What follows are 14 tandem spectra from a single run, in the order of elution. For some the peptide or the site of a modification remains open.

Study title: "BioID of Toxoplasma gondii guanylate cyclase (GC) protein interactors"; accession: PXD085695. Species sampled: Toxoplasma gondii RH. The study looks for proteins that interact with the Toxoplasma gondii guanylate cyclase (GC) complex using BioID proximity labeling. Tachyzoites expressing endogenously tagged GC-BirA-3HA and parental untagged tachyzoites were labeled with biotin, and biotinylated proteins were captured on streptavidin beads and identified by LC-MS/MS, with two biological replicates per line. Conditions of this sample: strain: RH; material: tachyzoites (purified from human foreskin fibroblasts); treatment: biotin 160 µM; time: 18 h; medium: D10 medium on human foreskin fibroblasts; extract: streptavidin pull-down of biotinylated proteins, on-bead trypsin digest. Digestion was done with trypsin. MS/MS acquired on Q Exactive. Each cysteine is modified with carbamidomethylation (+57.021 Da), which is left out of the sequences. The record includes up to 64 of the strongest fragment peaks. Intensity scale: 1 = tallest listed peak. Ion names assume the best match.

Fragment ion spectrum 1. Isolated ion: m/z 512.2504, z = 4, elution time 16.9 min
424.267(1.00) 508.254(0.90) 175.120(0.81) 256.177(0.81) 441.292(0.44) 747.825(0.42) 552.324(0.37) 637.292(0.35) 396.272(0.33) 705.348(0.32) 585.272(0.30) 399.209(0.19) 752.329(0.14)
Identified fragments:
y1 175.120
b2 256.177
a4 396.272
int. QGRG 399.209
b4 424.267
y4 508.254
b5 552.324
y5 637.292
b13^2+ 705.348
y13^2+ 747.825
y6 752.329
Hits:
1) RVPAQSQGRGEQDEGFER, probability 90%
Theoretical neutral mass: 2044.9675 Da
Bonds covered: 7 of 17
From protein: Eukaryotic translation initiation factor 3 subunit 10, putative (BN1205_047740, B9PUT9)
Species: Toxoplasma gondii

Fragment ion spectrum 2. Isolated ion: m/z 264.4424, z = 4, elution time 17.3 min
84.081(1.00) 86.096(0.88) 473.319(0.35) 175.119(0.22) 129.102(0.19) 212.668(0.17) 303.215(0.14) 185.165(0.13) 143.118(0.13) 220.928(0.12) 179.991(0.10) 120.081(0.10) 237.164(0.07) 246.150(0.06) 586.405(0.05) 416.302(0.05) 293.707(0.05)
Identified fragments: none made
Hits: no peptide assigned

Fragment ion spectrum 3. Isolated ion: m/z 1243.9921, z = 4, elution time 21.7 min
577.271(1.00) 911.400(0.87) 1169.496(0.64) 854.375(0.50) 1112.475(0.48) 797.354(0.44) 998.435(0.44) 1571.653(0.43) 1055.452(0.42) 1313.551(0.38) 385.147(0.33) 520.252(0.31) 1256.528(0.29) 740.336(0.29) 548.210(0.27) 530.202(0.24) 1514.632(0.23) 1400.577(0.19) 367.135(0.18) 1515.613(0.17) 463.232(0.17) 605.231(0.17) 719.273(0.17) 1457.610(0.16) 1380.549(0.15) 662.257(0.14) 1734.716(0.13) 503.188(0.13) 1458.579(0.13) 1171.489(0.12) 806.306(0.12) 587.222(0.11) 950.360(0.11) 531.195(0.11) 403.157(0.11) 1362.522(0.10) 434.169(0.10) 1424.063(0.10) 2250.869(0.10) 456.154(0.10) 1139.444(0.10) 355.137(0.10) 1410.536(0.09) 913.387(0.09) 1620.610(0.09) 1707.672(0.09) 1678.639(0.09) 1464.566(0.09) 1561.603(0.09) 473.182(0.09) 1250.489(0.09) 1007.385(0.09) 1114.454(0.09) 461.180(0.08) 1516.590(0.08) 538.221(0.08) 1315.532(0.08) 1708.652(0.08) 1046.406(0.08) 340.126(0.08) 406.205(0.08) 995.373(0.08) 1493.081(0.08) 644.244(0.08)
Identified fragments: none made
Hits: not identified

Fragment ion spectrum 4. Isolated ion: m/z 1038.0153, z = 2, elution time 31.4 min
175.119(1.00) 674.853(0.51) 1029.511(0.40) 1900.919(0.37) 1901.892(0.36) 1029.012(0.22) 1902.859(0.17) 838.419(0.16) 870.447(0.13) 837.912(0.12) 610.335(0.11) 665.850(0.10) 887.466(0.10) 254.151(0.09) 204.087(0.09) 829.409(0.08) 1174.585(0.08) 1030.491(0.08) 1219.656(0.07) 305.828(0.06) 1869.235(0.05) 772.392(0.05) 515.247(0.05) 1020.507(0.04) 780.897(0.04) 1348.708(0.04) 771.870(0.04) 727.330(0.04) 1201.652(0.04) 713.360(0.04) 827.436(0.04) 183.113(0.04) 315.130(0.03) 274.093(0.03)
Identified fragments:
y1 175.119
b2-H2O 183.113
b3-H2O 254.151
int. AEN 315.130
b5 515.247
y11^2+ 610.335
y12-H2O^2+ 665.850
y12^2+ 674.853
b7 727.330
y7-H2O 772.392
y14^2+ 780.897
y15-NH3^2+ 829.409
y15^2+ 837.912
y15^2+ 13C 838.419
y8-NH3 870.447
y8 887.466
precursor-H2O^2+ 1029.012
precursor-NH3^2+ 1029.511
y11-H2O 1201.652
y11 1219.656
y12 1348.708
b18 1900.919
Hits:
1) VTAENPDEGFKPTSGRVDR, probability 90%
Theoretical neutral mass: 2074.0079 Da
Bonds covered: 6 of 18

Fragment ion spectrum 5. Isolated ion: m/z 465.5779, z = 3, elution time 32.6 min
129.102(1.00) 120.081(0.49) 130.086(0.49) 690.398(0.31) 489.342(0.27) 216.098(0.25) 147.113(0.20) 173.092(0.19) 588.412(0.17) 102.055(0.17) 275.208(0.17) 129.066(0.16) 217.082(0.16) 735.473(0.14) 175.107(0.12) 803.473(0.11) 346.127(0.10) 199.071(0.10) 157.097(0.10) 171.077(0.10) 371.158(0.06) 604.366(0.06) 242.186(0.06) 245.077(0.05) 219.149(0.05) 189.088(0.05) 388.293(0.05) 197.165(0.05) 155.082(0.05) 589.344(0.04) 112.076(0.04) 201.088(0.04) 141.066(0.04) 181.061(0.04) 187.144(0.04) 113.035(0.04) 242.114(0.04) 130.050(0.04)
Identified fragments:
immonium E 102.055
y1-H2O 129.102
y1-NH3 130.086
y1 147.113
y3^2+ 189.088
b2 242.186
b6 690.398
Hits:
1) KLTM[Oxidation]SLKAEDDK, probability 40%

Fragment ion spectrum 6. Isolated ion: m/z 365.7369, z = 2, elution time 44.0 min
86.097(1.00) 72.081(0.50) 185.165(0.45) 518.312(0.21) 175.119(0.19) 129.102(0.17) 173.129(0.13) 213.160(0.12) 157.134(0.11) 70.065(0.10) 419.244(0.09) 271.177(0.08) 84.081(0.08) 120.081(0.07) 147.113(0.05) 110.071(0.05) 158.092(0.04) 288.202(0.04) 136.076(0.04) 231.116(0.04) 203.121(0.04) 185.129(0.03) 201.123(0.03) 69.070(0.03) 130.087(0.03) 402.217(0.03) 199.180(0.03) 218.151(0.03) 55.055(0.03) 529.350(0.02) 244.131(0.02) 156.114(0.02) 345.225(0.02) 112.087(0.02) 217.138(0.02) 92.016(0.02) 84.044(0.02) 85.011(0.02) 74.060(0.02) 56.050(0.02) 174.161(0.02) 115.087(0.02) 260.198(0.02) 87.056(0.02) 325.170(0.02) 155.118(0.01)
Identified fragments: none made
Hits: no confident match

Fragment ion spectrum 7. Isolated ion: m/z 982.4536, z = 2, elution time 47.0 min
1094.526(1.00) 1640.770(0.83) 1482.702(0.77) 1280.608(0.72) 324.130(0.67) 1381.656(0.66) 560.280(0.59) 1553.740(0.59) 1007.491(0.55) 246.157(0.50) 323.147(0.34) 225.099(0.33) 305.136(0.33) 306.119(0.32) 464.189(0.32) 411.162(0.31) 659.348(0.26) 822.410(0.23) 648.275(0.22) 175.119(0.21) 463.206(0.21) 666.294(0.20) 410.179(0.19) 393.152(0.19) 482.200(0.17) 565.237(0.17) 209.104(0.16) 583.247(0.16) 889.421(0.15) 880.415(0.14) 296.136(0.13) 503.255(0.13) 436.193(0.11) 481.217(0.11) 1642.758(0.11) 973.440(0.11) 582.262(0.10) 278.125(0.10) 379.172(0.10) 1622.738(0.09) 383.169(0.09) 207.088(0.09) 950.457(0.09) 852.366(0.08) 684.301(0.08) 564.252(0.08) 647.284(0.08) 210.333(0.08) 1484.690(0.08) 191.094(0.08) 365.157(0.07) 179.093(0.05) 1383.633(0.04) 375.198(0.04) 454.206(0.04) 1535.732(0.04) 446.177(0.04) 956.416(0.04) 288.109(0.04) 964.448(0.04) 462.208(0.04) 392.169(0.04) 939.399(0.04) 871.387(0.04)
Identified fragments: none made
Hits: not identified
Some peaks fit a peptide that may have been co-isolated: NAHSATTWSGQYVGGAEAR (2+), giving y1 175.119, y2 246.157, b3 323.147, y3 375.198, b4 410.179, b5 481.217, y5 503.255, y6 560.280, b6 582.262, y7 659.348, y8 822.410, b9 956.416, y10 1007.491, y11 1094.526, y12 1280.608, y13 1381.656, y14 1482.702, y15 1553.740, y16 1640.770

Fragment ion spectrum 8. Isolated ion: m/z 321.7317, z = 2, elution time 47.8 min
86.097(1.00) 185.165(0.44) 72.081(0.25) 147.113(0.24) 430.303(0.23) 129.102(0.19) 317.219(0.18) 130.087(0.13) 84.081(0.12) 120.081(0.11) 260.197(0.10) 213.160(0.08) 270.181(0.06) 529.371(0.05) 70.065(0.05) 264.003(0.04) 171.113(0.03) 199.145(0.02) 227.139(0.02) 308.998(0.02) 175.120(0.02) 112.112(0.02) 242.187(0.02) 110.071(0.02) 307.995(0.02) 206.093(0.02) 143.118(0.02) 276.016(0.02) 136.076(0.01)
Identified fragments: none made
Hits: no reliable match

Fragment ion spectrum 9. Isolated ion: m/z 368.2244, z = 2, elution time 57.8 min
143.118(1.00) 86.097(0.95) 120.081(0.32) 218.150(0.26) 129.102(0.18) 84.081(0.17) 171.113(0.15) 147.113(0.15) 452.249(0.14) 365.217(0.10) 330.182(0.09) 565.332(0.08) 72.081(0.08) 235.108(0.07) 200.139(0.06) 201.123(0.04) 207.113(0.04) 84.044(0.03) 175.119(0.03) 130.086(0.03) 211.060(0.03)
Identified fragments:
immonium K-NH3 84.081
immonium L/I 86.097
immonium F 120.081
y1-H2O 129.102
y1-NH3 130.086
a2 143.118
y1 147.113
b2 171.113
y2-H2O 200.139
y2-NH3 201.123
int. SF-CO 207.113
y2 218.150
int. SF 235.108
y3 365.217
y4 452.249
y5 565.332
Hits:
1) GLLSFAK, probability 95%
Theoretical neutral mass: 734.4327 Da
Bonds covered: 5 of 6
From protein: 40S ribosomal protein S21 (BN1205_075000, A0A125YS47)
Species: Toxoplasma gondii

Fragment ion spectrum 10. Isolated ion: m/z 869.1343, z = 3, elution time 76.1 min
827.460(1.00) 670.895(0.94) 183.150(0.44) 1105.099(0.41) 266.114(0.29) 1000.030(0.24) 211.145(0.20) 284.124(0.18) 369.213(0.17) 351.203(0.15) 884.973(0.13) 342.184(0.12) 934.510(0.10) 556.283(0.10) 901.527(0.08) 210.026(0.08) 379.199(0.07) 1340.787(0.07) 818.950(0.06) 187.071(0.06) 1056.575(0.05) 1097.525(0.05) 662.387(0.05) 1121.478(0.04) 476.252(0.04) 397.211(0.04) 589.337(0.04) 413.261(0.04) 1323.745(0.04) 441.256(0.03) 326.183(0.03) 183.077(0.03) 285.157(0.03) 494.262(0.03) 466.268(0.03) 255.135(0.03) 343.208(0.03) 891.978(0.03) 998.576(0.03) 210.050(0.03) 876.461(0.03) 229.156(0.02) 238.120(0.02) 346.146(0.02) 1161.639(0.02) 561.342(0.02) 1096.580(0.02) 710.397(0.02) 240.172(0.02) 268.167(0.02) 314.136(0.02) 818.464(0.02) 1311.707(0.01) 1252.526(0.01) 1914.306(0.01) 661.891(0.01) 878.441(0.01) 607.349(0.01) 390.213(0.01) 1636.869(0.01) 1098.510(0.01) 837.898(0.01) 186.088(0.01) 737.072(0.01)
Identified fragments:
int. PL-CO 183.150
b2 187.071
int. PL 211.145
b3-H2O 266.114
int. GPL 268.167
b3 284.124
int. DPT 314.136
y3-NH3 326.183
int. PIM 342.184
y3 343.208
int. MVD 346.146
a4 369.213
b4-H2O 379.199
b4 397.211
int. PIMV 441.256
a5 466.268
b5-H2O 476.252
b5 494.262
int. PIMVD 556.283
b6-H2O 589.337
b6 607.349
y12-H2O^2+ 661.891
y12-NH3^2+ 662.387
y12^2+ 670.895
y15-H2O^2+ 818.464
y15-NH3^2+ 818.950
y15^2+ 827.460
y16-NH3^2+ 876.461
y16^2+ 884.973
y8 901.527
y17^2+ 934.510
y18^2+ 1000.030
y19^2+ 1056.575
y20-NH3^2+ 1096.580
y20^2+ 1105.099
y21^2+ 1161.639
y12-NH3 1323.745
y12 1340.787
y15-NH3 1636.869
Hits:
1) EGPLPIMVDPTDPVSRPVAYKPAR, probability 90%
Theoretical neutral mass: 2604.3734 Da
Bonds covered: 11 of 23
From protein: Acetyl-coA carboxylase (BN1205_071180, V4YZX5)
Species: Toxoplasma gondii

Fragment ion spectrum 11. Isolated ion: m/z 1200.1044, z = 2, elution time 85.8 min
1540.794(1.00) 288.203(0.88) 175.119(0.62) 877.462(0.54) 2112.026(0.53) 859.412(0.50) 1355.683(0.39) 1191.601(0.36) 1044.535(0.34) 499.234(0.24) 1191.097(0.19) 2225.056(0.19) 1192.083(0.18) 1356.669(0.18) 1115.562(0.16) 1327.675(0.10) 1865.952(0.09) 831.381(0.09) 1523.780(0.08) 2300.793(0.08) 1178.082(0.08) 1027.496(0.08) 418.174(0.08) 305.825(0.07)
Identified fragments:
y1 175.119
y2 288.203
b4 418.174
b5-H2O 499.234
y6-NH3 831.381
b8 859.412
y16^2+ 877.462
y8-NH3 1027.496
y8 1044.535
y9 1115.562
precursor-H2O^2+ 1191.097
precursor-NH3^2+ 1191.601
a14 1327.675
b14 1355.683
y14-NH3 1523.780
y14 1540.794
y17-NH3 1865.952
b20 2112.026
b21 2225.056
Hits:
1) GMQTVEGRPGASLAPVNWMEIR, probability 90%
Theoretical neutral mass: 2398.1886 Da
Bonds covered: 7 of 21
From protein: pyruvate carboxylase (BN1205_032410, V4YQK1)
Species: Toxoplasma gondii

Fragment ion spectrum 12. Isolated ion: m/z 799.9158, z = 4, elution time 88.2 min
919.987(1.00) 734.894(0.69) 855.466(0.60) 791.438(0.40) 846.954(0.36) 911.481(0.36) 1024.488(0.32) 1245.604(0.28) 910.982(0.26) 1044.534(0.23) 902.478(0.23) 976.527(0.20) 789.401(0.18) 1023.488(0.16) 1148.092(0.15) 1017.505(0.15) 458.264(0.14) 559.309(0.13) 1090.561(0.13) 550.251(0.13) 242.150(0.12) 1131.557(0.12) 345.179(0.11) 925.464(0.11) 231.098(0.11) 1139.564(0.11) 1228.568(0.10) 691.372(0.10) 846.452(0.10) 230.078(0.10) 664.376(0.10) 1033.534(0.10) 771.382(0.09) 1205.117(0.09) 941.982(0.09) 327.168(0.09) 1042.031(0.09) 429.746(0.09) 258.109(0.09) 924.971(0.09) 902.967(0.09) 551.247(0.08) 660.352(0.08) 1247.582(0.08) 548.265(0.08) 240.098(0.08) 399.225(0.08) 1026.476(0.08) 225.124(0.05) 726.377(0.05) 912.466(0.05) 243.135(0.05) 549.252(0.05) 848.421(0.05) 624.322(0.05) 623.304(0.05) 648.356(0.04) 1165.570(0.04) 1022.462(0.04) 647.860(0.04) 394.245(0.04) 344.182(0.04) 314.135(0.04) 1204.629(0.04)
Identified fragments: none made
Hits: none found

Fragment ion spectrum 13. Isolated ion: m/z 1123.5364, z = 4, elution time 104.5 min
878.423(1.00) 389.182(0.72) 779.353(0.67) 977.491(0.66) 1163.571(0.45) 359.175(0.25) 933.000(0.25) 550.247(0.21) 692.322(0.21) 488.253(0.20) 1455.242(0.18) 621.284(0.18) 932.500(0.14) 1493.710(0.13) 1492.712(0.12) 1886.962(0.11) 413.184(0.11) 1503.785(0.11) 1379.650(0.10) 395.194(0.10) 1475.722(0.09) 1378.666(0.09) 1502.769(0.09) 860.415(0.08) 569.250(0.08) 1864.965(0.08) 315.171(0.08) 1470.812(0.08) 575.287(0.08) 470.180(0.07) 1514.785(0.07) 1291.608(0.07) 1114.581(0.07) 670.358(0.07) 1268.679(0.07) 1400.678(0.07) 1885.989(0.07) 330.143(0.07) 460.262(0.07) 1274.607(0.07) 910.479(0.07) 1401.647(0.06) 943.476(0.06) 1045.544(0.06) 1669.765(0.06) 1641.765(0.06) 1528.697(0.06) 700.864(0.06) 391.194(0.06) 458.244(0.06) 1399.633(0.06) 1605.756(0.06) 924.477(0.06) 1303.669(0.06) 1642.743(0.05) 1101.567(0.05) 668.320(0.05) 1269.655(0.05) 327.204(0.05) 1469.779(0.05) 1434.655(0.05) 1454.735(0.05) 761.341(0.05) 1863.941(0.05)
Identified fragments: none made
Hits: none found

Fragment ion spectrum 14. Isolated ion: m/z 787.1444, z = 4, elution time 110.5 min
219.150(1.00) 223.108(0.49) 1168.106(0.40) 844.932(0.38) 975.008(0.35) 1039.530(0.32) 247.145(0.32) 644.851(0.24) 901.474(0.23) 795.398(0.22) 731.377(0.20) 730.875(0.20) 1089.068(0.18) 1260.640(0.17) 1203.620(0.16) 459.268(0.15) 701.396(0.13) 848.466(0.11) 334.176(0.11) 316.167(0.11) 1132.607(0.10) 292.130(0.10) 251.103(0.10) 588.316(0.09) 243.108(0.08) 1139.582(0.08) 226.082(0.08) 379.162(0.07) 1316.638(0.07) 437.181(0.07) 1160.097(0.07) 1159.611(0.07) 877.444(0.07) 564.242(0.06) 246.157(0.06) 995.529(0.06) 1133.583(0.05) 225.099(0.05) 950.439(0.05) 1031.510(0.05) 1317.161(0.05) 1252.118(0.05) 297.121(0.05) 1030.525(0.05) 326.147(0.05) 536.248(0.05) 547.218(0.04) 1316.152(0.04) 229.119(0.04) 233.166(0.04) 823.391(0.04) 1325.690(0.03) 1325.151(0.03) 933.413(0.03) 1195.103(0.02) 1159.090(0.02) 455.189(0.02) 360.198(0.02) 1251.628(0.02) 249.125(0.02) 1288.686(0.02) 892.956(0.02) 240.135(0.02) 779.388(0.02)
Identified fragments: none made
Hits: not identified